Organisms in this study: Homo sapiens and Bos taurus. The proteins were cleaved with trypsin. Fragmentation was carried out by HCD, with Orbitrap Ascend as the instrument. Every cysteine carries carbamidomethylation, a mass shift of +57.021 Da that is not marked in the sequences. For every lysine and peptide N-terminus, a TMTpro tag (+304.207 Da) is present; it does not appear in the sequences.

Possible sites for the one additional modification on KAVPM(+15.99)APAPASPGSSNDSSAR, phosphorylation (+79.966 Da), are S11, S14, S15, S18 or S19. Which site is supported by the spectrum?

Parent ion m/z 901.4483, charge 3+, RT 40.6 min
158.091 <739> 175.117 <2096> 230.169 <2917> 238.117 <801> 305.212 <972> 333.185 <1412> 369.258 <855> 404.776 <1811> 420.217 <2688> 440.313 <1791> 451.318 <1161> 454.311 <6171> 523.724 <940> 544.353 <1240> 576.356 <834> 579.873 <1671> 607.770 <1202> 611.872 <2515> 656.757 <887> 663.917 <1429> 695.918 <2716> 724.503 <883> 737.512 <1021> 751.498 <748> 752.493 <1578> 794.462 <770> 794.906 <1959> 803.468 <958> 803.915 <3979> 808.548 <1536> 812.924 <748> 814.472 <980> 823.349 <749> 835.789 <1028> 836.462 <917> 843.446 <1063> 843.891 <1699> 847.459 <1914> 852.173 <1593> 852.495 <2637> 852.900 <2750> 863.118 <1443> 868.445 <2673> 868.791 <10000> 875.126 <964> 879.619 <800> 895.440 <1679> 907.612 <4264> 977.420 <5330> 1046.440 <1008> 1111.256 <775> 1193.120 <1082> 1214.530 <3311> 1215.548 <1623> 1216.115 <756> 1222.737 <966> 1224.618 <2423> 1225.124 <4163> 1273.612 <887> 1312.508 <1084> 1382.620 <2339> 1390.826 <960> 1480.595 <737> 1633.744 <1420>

S11 bears the modification, and the peptide is KAVPM(+15.99)APAPAS(+79.97)PGSSNDSSAR. S11 accounts for y8 at 823.349 and y10 at 977.420, which S14 cannot do. Placement on S11 fits y8 at 823.349 and y10 at 977.420; placement on S15 does not. The site that agrees with y4 at 420.217, y8 at 823.349 and y10 at 977.420 is S11 and not S18.

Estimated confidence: 0.99
Fragment annotation:
m/z 158.09: y1-NH3
m/z 175.12: y1
m/z 305.21: tag ion
m/z 333.19: y3
m/z 369.26: b1²⁺
m/z 404.78: b2²⁺
m/z 420.22: y4
m/z 454.31: b3²⁺
m/z 523.72: y11-H3PO4²⁺
m/z 576.36: b5²⁺
m/z 607.77: y13-H3PO4²⁺
m/z 611.87: b6²⁺
m/z 656.76: y13²⁺
m/z 695.92: b8²⁺
m/z 737.51: b1
m/z 808.55: b2
m/z 814.47: b11-H3PO4²⁺
m/z 823.35: y8
m/z 868.79: precursor-H3PO4³⁺
m/z 879.62: a3
m/z 895.44: precursor-H2O³⁺
m/z 907.61: b3
m/z 977.42: y10
m/z 1046.44: y11-H3PO4
m/z 1214.53: y13-H3PO4
m/z 1222.74: b6
m/z 1312.51: y13
m/z 1382.62: y15-H3PO4
m/z 1390.83: b8
m/z 1480.60: y15